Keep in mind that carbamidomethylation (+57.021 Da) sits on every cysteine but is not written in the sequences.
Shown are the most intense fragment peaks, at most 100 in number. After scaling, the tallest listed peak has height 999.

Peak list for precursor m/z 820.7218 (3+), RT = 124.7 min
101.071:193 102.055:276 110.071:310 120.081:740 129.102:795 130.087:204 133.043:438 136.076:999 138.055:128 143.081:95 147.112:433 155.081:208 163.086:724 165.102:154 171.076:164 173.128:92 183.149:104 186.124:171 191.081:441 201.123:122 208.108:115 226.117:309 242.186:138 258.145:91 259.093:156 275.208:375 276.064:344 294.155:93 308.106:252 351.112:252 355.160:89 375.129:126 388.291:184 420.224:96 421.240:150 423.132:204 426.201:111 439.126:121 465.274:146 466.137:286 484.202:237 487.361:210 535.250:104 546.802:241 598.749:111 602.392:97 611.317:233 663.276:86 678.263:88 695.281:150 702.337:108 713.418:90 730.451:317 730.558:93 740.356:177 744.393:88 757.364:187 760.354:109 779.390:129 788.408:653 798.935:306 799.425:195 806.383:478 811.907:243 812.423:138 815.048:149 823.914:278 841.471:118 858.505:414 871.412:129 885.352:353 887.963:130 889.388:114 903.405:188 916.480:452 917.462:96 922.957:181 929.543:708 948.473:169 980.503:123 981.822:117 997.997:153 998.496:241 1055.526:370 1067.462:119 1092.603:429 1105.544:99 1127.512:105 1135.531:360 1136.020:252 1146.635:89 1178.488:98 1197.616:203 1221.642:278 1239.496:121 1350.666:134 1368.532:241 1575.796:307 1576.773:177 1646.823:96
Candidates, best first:
1) (+43.01)-FCDYGKAPGAEEYAQQDVLKK [leaning]
Observed mass: 2459.144 Da
Interpreted peaks:
101.071  imm(Q)
102.055  imm(E)
120.081  imm(F)
129.102  y(1)-H2O
130.087  y(1)-NH3
133.043  imm(C(cam))
136.076  imm(Y)
147.112  y(1)
155.081  int(PG)
163.086  a(1)
186.124  int(GK)
191.081  b(1)
226.117  int(APG)
242.186  int(LK)
259.093  int(EE)
275.208  y(2)
276.064  int(CD)
351.112  b(2)
355.160  int(PGAE)
388.291  y(3)
420.224  int(YGKA)
421.240  y(7)-NH3^2
439.126  int(CDY)
465.274  y(8)^2
466.137  b(3)
484.202  int(PGAEE)
487.361  y(4)
546.802  y(9)^2
602.392  y(5)
611.317  y(10)^2
713.418  y(6)-NH3
730.451  y(6)
757.364  y(20)^3
779.390  y(14)-H2O^2
788.408  y(14)^2
815.048  parent-NH3^3
823.914  y(15)^2
841.471  y(7)-NH3
858.505  y(7)
885.352  b(7)
887.963  y(16)^2
916.480  y(17)^2
929.543  y(8)
997.997  y(18)^2
998.496  y(18)^2 M+1
1055.526  y(19)^2
1092.603  y(9)
1135.531  y(20)^2
1221.642  y(10)
1239.496  b(11)
1350.666  y(11)
1368.532  b(12)
1575.796  y(14)
1646.823  y(15)

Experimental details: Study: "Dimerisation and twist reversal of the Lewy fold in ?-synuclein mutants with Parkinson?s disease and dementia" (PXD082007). The sample was prepared from Homo sapiens. Conditions of this sample: material: brain; extract: sarkosyl-insoluble fraction; method: label-free LC-MS/MS, Q Exactive Plus. Cleavage enzyme: trypsin. Peptides were fragmented with HCD.